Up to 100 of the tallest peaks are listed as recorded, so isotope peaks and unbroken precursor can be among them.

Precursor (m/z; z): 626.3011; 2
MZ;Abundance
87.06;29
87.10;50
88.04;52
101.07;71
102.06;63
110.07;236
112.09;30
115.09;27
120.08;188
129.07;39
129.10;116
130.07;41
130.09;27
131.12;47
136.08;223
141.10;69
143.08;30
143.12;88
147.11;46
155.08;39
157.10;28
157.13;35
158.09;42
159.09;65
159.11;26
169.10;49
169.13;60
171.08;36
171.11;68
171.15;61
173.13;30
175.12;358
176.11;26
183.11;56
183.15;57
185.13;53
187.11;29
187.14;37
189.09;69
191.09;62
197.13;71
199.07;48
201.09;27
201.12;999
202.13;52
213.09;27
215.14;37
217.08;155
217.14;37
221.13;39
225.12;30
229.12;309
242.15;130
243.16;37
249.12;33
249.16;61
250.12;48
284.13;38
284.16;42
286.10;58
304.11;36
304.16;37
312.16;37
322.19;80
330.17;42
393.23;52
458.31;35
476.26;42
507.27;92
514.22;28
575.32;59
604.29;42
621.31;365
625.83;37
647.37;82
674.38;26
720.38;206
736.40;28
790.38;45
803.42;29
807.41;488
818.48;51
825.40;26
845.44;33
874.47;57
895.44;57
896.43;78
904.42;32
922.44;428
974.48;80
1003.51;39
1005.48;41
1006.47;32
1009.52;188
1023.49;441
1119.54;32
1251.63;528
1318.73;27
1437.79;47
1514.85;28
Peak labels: 175.12 y1 +R | 322.19 y2 +F | 393.23 y3 +A | 507.27 y4 +N | 621.31 y5 +N | 720.38 y6 +V | 807.41 y7 +S | 922.44 y8 +D | 1023.49 y9 +T | 229.12 b2 +DL | 330.17 b3 +T | 158.09 y1-NH3 | 604.29 y5-NH3 | 790.38 y7-NH3 | 904.42 y8-H2O | 1005.48 y9-H2O | 1006.47 y9-NH3 | 1119.54 y10-NH3 | 312.16 b3-H2O | 514.22 b5-H2O | 88.04 a1 | 201.12 a2 | 159.11 SV-CO internal | 169.10 SV-H2O internal | 187.11 SV internal | 187.14 LT-CO internal | 189.09 TD-CO internal | 197.13 LT-H2O internal | 199.07 TD-H2O internal | 215.14 LT internal | 217.08 TD internal | 286.10 TDS-H2O internal | 304.11 TDS internal | 87.06 immonium N | 112.09 immonium R-NH3 | 120.08 immonium F | 202.13 a2 13C
Best hit: DLTDSVNNAFR, probability 99%
PTMs: none
Calculated monoisotopic mass: 1250.5891 Da
Precursor mass error: -1.2 ppm
Explained intensity: 56%
Bond coverage: 9 of 10
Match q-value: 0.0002
From protein: histidine kinase (rcsC, A0ABY3YXY5)
Taxon: Streptomyces rimosus
Residues the ladder does not order: D1-L2

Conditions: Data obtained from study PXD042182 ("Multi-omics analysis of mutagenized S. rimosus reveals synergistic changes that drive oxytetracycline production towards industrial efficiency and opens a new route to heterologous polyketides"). The sample was obtained from Streptomyces rimosus subsp. rimosus. Sample details: material: cells. Proteolysis: trypsin. Measured on Q Exactive HF. Note that fragments of known charge are reported as if singly charged.